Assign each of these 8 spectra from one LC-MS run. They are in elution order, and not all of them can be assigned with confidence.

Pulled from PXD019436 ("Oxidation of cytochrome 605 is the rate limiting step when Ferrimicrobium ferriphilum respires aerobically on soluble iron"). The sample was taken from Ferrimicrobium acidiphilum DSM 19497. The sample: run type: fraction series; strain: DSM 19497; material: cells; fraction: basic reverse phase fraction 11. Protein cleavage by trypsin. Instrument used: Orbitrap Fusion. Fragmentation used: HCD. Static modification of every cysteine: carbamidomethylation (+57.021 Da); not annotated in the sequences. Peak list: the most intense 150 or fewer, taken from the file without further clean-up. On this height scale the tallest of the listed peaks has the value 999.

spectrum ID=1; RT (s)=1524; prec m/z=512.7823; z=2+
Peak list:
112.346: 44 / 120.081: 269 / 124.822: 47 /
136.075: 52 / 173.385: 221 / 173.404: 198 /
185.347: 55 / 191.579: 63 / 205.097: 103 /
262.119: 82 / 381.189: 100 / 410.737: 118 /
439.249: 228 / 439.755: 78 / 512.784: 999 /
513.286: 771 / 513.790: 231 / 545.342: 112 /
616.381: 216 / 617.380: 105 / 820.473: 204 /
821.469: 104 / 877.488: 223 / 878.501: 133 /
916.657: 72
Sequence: FGGFAELKR
P(correct): 99%
Competing matches: none
Mods: none; Bonds covered: 5 of 8; Protein: DSBA-like thioredoxin domain protein (FEAC_07910, A0A0D8FYF6); Position in protein: 196-204
Peak labels: 545.342 y4 | 616.381 y5 +A | 820.473 y7 +GF | 410.737 y7(2+) | 877.488 y8 +G | 439.249 y8(2+) | 205.097 b2 +FG | 262.119 b3 +G | 512.784 parent(2+) | 120.081 immonium F | 439.755 y8(2+) iso1 | 513.286 parent(2+) iso1 | 513.790 parent(2+) iso2 | 617.380 y5 iso1 | 821.469 y7 iso1

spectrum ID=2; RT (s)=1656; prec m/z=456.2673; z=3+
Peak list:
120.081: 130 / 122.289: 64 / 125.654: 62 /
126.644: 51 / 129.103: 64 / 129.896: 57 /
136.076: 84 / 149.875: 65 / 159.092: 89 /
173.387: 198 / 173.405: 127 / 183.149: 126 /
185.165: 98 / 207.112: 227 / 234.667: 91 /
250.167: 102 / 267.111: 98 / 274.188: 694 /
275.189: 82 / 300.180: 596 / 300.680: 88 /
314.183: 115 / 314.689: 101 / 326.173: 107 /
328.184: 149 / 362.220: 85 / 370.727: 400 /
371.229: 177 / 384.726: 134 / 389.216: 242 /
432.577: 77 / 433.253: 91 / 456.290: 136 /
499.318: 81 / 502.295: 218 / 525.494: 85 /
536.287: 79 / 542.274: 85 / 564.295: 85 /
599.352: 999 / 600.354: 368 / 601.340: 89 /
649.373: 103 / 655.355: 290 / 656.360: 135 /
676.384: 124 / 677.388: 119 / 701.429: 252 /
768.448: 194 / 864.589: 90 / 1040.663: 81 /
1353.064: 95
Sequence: FKHELLPIDVR
P(correct): 99%
Competing matches: none
Mods: none; Bonds covered: 6 of 10; Protein: Beta-ketoadipyl-CoA thiolase (pcaF1, A0A0D8FWB8); Position in protein: 191-201
Peak labels: 274.188 y2 +VR | 389.216 y3 +D | 502.295 y4 +I | 599.352 y5 +P | 300.180 y5(2+) | 542.274 b4 | 655.355 b5 +L | 328.184 b5(2+) | 768.448 b6 +L | 384.726 b6(2+) | 433.253 b7(2+) +P | 267.111 HE internal | 326.173 PID internal | 120.081 immonium F | 275.189 y2 iso1 | 300.680 y5(2+) iso1 | 600.354 y5 iso1 | 656.360 b5 iso1

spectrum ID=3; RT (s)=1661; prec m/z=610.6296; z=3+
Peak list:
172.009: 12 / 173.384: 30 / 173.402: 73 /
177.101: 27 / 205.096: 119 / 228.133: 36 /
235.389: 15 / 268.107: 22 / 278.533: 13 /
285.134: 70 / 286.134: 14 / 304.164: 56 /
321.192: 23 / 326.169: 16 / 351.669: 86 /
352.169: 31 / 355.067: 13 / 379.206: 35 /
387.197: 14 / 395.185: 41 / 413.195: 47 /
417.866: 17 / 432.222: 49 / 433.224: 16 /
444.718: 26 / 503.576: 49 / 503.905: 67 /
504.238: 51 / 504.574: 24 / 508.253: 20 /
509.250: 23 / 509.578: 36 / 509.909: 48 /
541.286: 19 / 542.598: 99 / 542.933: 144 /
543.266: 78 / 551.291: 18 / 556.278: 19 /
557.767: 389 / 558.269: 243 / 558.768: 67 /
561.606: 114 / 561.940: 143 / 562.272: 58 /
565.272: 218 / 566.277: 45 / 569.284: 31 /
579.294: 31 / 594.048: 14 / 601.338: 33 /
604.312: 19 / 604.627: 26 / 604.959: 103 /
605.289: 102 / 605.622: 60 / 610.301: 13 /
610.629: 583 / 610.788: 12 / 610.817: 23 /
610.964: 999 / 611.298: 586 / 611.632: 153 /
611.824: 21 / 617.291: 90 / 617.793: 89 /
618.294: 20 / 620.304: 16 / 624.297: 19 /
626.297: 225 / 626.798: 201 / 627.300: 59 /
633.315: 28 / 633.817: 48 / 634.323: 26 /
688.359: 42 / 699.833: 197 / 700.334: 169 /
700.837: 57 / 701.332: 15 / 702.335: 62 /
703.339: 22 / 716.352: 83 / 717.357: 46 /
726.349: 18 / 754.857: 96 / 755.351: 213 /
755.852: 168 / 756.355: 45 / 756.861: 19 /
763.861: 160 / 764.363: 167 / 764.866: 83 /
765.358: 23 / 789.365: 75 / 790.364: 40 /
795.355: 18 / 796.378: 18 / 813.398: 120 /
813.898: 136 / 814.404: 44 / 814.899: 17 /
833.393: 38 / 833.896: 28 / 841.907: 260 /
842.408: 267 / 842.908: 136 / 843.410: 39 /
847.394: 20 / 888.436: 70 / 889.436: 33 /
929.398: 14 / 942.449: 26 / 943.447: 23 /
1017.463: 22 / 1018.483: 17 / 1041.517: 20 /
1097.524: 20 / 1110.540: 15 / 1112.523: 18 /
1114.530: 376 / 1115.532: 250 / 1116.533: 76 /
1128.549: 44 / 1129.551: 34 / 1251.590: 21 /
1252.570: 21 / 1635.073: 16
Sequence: FGVQFHPEVSHGEFGR
P(correct): 99%
Competing matches: none
Mods: none; Bonds covered: 13 of 15; Protein: GMP synthase [glutamine-hydrolyzing] (guaA, A0A0D8FXT2); Position in protein: 168-183
Peak labels: 379.206 y3 +FGR | 508.253 y4 +E | 565.272 y5 +G | 702.335 y6 +H | 351.669 y6(2+) | 789.365 y7 +S | 395.185 y7(2+) | 888.436 y8 +V | 444.718 y8(2+) | 1017.463 y9 +E | 509.250 y9(2+) | 1114.530 y10 +P | 557.767 y10(2+) | 1251.590 y11 +H | 626.297 y11(2+) | 699.833 y12(2+) +F | 763.861 y13(2+) +Q | 509.578 y13(3+) | 542.598 y14(3+) +V | 841.907 y15(2+) +G | 561.606 y15(3+) | 205.096 b2 +FG | 304.164 b3 +V | 432.222 b4 +Q | 579.294 b5 +F | 716.352 b6 +H | 813.398 b7 +P | 942.449 b8 +E | 1041.517 b9 +V | 1128.549 b10 +S | 633.315 b11(2+) +H | 726.349 b13(2+) +GE | 617.291 y11-H2O(2+) | 754.857 y13-H2O(2+) | 755.351 y13-NH3(2+) | 833.393 y15-NH3(2+) | 796.378 b7-NH3 | 1110.540 b10-H2O | 624.297 b11-H2O(2+) | 177.101 a2 | 688.359 a6 | 604.627 parent-H2O(3+) | 604.959 parent-NH3(3+) | 610.629 parent(3+) | 228.133 VQ internal | 285.134 FH internal | 326.169 PEV internal | 413.195 QFH internal | 286.134 FH internal iso1 | 352.169 y6(2+) iso1 | 433.224 b4 iso1 | 509.909 y13(3+) iso1 | 542.933 y14(3+) iso1 | 543.266 y14(3+) iso2 | 558.269 y10(2+) iso1 | 558.768 y10(2+) iso2 | 561.940 y15(3+) iso1 | 562.272 y15(3+) iso2 | 566.277 y5 iso1 | 605.289 parent-NH3(3+) iso1 | 605.622 parent-NH3(3+) iso2 | 610.964 parent(3+) iso1 | 611.298 parent(3+) iso2 | 611.632 parent(3+) iso3 | 617.793 y11-H2O(2+) iso1 | 618.294 y11-H2O(2+) iso2 | 626.798 y11(2+) iso1 | 627.300 y11(2+) iso2 | 700.334 y12(2+) iso1 | 700.837 y12(2+) iso2 | 701.332 y12(2+) iso3 | 703.339 y6 iso1 | 717.357 b6 iso1 | 755.852 y13-NH3(2+) iso1 | 756.355 y13-NH3(2+) iso2 | 756.861 y13-NH3(2+) iso3 | 764.363 y13(2+) iso1 | 764.866 y13(2+) iso2 | 790.364 y7 iso1 | 814.404 b7 iso1 | 833.896 y15-NH3(2+) iso1 | 842.408 y15(2+) iso1 | 842.908 y15(2+) iso2 | 843.410 y15(2+) iso3 | 889.436 y8 iso1 | 943.447 b8 iso1 | 1115.532 y10 iso1 | 1116.533 y10 iso2 | 1129.551 b10 iso1

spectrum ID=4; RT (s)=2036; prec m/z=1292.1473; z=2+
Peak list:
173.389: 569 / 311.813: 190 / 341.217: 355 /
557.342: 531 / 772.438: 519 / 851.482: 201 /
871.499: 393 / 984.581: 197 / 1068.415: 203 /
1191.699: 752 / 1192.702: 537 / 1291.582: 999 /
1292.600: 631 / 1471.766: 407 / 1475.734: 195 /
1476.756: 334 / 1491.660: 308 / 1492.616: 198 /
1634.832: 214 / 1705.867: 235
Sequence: LTNLGYSEAYCQQALVSQPTLAR
P(correct): 90%
Competing matches: none
Mods: only the fixed ones; Bonds covered: 6 of 22; Protein: NAD-specific glutamate dehydrogenase (gdhB, A0A0D8FYP6); Position in protein: 658-680
Peak labels: 557.342 y5 | 871.499 y8 +VSQ | 984.581 y9 +L | 1471.766 y13 | 1634.832 y14 +Y | 1705.867 y15 +A

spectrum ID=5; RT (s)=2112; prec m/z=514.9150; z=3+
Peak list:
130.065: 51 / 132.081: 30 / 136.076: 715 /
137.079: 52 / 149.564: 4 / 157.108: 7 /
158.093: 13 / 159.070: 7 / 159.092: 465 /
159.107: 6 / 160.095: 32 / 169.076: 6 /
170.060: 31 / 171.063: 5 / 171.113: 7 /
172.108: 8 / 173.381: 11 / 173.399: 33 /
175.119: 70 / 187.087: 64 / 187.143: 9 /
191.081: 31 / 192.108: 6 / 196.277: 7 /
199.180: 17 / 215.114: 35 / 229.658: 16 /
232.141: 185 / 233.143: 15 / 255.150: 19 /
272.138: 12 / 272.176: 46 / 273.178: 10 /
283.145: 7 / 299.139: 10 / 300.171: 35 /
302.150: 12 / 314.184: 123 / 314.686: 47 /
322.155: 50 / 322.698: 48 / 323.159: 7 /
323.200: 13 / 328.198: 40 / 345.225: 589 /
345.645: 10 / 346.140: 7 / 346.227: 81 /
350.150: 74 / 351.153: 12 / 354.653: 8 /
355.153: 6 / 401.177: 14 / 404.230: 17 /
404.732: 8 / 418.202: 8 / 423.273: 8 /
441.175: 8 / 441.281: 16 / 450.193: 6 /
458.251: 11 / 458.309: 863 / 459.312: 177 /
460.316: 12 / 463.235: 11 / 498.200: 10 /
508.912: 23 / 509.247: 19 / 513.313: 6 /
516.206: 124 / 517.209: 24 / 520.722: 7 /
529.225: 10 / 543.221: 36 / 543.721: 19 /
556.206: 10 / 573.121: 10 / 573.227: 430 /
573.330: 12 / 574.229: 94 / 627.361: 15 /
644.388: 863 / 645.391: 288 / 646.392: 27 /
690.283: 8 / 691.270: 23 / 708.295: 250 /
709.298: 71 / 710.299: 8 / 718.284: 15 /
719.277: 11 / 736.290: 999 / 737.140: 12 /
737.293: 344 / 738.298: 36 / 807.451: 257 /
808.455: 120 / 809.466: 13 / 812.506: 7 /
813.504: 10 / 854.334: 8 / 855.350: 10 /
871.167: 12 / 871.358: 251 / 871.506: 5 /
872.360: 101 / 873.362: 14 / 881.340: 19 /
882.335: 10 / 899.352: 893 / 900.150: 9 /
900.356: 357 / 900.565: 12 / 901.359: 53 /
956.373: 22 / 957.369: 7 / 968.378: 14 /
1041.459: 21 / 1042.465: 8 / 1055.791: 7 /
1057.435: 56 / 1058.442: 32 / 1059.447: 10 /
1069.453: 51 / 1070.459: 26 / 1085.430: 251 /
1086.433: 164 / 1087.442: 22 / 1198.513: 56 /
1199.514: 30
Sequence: RDEDGYYWLLGR
P(correct): 99%
Competing matches: none
Mods: none; Bonds covered: 9 of 11; Protein: Acetate--CoA ligase (acsA2, A0A0D8FRT3); Position in protein: 511-522
Peak labels: 175.119 y1 +R | 232.141 y2 +G | 345.225 y3 +L | 458.309 y4 +L | 229.658 y4(2+) | 644.388 y5 +W | 322.698 y5(2+) | 807.451 y6 +Y | 404.230 y6(2+) | 272.138 b2 +RD | 401.177 b3 +E | 573.227 b5 +DG | 736.290 b6 +Y | 899.352 b7 +Y | 1085.430 b8 +W | 543.221 b8(2+) | 1198.513 b9 +L | 157.108 y1-H2O | 158.093 y1-NH3 | 215.114 y2-NH3 | 328.198 y3-NH3 | 441.281 y4-NH3 | 627.361 y5-NH3 | 314.184 y5-NH3(2+) | 498.200 b4-H2O | 718.284 b6-H2O | 881.340 b7-H2O | 441.175 b7-H2O(2+) | 708.295 a6 | 871.358 a7 | 1057.435 a8 | 508.912 parent-H2O(3+) | 171.113 LG internal | 272.176 WL-CO internal | 300.171 WL internal | 322.155 YW-CO internal | 350.150 YW internal | 463.235 YWL internal | 136.076 immonium Y | 159.092 immonium W | 137.079 immonium Y iso1 | 160.095 immonium W iso1 | 233.143 y2 iso1 | 273.178 WL-CO internal iso1 | 314.686 y5-NH3(2+) iso1 | 323.159 YW-CO internal iso1 | 323.200 y5(2+) iso1 | 346.227 y3 iso1 | 351.153 YW internal iso1 | 404.732 y6(2+) iso1 | 459.312 y4 iso1 | 460.316 y4 iso2 | 509.247 parent-H2O(3+) iso1 | 543.721 b8(2+) iso1 | 574.229 b5 iso1 | 645.391 y5 iso1 | 646.392 y5 iso2 | 709.298 a6 iso1 | 710.299 a6 iso2 | 737.293 b6 iso1 | 738.298 b6 iso2 | 808.455 y6 iso1 | 809.466 y6 iso2 | 872.360 a7 iso1 | 873.362 a7 iso2 | 882.335 b7-H2O iso1 | 900.356 b7 iso1 | 901.359 b7 iso2 | 1058.442 a8 iso1 | 1059.447 a8 iso2 | 1086.433 b8 iso1 | 1087.442 b8 iso2 | 1199.514 b9 iso1

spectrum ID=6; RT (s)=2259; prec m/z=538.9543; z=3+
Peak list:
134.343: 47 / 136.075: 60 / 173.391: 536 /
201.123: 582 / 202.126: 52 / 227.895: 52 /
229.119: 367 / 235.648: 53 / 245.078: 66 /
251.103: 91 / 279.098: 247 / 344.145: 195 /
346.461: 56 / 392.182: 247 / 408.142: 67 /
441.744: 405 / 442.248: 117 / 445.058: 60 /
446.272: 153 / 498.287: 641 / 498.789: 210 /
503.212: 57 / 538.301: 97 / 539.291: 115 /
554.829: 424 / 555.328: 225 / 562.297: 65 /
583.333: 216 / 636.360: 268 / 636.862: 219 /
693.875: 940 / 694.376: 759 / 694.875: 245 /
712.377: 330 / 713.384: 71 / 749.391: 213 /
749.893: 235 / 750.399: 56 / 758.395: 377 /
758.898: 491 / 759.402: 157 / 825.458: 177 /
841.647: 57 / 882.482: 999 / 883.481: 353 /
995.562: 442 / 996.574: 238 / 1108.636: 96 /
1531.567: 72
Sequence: VEDYLLGLEHTLGR
P(correct): 99%
Competing matches: none
Mods: none; Bonds covered: 10 of 13; Protein: Exodeoxyribonuclease 7 large subunit (xseA, A0A0D8FT59); Position in protein: 278-291
Peak labels: 446.272 y4 | 583.333 y5 +H | 712.377 y6 +E | 825.458 y7 +L | 882.482 y8 +G | 441.744 y8(2+) | 995.562 y9 +L | 498.287 y9(2+) | 554.829 y10(2+) +L | 636.360 y11(2+) +Y | 693.875 y12(2+) +D | 758.395 y13(2+) +E | 229.119 b2 +VE | 344.145 b3 +D | 749.391 y13-H2O(2+) | 201.123 a2 | 245.078 ED internal | 251.103 DY-CO internal | 279.098 DY internal | 392.182 DYL internal | 408.142 EDY internal | 136.075 immonium Y | 202.126 a2 iso1 | 442.248 y8(2+) iso1 | 498.789 y9(2+) iso1 | 555.328 y10(2+) iso1 | 636.862 y11(2+) iso1 | 694.376 y12(2+) iso1 | 694.875 y12(2+) iso2 | 713.384 y6 iso1 | 749.893 y13-H2O(2+) iso1 | 750.399 y13-H2O(2+) iso2 | 758.898 y13(2+) iso1 | 759.402 y13(2+) iso2 | 883.481 y8 iso1 | 996.574 y9 iso1

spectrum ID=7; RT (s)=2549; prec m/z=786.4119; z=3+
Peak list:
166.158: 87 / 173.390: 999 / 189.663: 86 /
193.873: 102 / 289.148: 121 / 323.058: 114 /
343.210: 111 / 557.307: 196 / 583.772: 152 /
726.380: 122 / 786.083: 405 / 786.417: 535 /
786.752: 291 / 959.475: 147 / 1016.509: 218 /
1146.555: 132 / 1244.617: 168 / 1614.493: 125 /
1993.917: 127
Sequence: LITSDSIAQLAVEGSDSIVDPAR
P(correct): 60%
Competing matches: none
Peak labels: 343.210 y3 +PAR | 557.307 y5 +VD | 959.475 y9 | 1016.509 y10 +G | 1244.617 y12 +VE | 786.417 parent(3+) | 786.752 parent(3+) iso1

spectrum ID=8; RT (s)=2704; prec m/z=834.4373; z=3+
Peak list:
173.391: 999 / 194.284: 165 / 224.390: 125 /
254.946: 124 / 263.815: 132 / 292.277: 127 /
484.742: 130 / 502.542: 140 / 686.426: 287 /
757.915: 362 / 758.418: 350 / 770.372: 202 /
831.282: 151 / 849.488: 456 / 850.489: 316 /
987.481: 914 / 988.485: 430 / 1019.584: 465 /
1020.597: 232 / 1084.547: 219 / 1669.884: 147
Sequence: YPIAIGADADPPETAGLYLLEGVR
P(correct): 60%
Competing matches: none
Peak labels: 686.426 y6 | 849.488 y7 +Y | 1019.584 y9 +GL | 757.915 y14(2+) | 987.481 b10 | 1084.547 b11 +P | 758.418 y14(2+) iso1 | 850.489 y7 iso1 | 988.485 b10 iso1